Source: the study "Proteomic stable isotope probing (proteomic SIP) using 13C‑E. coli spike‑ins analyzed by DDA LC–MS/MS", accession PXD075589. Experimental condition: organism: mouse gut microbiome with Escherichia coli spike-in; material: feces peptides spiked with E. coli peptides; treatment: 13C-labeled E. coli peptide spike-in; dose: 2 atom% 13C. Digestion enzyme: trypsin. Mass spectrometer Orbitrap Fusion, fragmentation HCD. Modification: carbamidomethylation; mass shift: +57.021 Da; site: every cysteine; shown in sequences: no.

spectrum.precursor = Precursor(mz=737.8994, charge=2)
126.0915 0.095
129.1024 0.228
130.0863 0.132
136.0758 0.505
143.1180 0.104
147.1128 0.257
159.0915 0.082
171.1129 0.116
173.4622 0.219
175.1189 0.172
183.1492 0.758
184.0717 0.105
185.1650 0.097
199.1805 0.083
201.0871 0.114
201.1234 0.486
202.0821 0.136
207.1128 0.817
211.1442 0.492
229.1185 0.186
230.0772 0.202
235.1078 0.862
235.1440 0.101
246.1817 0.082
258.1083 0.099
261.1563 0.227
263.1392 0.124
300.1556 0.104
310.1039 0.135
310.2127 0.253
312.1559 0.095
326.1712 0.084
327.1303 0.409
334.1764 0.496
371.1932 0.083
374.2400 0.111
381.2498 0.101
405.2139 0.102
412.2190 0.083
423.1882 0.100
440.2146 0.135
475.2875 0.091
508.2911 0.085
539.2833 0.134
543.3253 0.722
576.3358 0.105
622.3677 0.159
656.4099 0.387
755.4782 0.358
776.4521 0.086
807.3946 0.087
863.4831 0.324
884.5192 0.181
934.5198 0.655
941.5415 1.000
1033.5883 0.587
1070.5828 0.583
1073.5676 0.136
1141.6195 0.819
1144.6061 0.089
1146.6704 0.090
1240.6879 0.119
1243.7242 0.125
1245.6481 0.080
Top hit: AYVAQ(+0.98)GEVLPVATR (0.99)
Chemical formula: C66H107N17O21; Neutral mass: 1473.784 Da
Peak assignments:
136.0758 → imm Y
143.1180 → internal-VA-CO
171.1129 → internal-VA
175.1189 → y1
183.1492 → internal-LP-CO
201.0871 → internal-AQ(+0.98)
201.1234 → internal-EV-CO
207.1128 → a2
211.1442 → internal-LP
229.1185 → internal-EV
235.1078 → b2
235.1440 → internal-YV-CO
258.1083 → internal-AQ(+0.98)G
263.1392 → internal-YV
300.1556 → internal-VAQ(+0.98)
310.2127 → internal-VLP
334.1764 → b3
381.2498 → internal-LPVA
405.2139 → b4
543.3253 → y5
656.4099 → y6
755.4782 → y7
884.5192 → y8
941.5415 → y9
1070.5828 → y10
1141.6195 → y11
1240.6879 → y12